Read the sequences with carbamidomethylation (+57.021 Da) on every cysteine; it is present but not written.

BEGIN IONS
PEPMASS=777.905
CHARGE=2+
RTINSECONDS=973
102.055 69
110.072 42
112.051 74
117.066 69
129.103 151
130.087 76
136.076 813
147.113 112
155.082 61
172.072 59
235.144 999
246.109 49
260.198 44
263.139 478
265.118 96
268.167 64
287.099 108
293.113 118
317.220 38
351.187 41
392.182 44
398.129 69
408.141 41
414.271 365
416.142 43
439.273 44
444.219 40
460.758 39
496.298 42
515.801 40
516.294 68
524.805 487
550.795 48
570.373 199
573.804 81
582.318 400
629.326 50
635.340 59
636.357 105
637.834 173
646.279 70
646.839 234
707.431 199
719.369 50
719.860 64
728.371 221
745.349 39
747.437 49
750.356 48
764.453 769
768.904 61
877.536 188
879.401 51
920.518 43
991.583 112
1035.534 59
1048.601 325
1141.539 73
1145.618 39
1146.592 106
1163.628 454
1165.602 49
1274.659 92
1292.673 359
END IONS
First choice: VYEN[Deamidated]GNIGHRPGIK, very strong
PTMs: deamidation on N4; Molecular formula: C68H107N21O21; Precursor neutral mass: 1553.795 Da
Fragment annotation: 102.055 is Imm-E, 110.072 is Imm-H, 129.103 is y1-H2O+, 130.087 is y1-NH3+, 136.076 is Imm-Y, 147.113 is y1+, 155.082 is internal PG, 172.072 is internal GN, 235.144 is a2+, 260.198 is y2+, 263.139 is b2+, 265.118 is internal YE-CO, 268.167 is internal PGI, 287.099 is internal N[Deamidated]GN, 293.113 is internal YE, 317.220 is y3+, 351.187 is internal GHR, 392.182 is b3+, 408.141 is internal YEN[Deamidated], 414.271 is y4+, 416.142 is internal EN[Deamidated]GN, 439.273 is y8++, 496.298 is y9++, 516.294 is y10-NH3++, 524.805 is y10++, 570.373 is y5+, 573.804 is y11-NH3++, 582.318 is y11++, 637.834 is y12-H2O++, 646.839 is y12++, 707.431 is y6+, 719.369 is y13-H2O++, 719.860 is y13-NH3++, 728.371 is y13++, 764.453 is y7+, 768.904 is p-H2O++, 877.536 is y8+, 991.583 is y9+, 1048.601 is y10+, 1141.539 is b10+, 1146.592 is y11-NH3+, 1163.628 is y11+, 1274.659 is y12-H2O+, 1292.673 is y12+

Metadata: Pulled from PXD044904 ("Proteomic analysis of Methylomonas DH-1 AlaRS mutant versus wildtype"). The sample was obtained from Methylomonas sp. Cell lysate proteins (100 µg) in TEAB reduced with DTT, alkylated with IAA, trypsin-digested, desalted on Oasis HLB; nanoLC on PepMap C18 50 cm, 130 min gradient; Q Exactive Plus positive mode, data-dependent top 12. Sample conditions: strain: DH-1; material: cells; medium: nitrate mineral salts medium with 20% methane. The digestion used trypsin. For these measurements the instrument was Q Exactive Plus and fragmentation was done by HCD.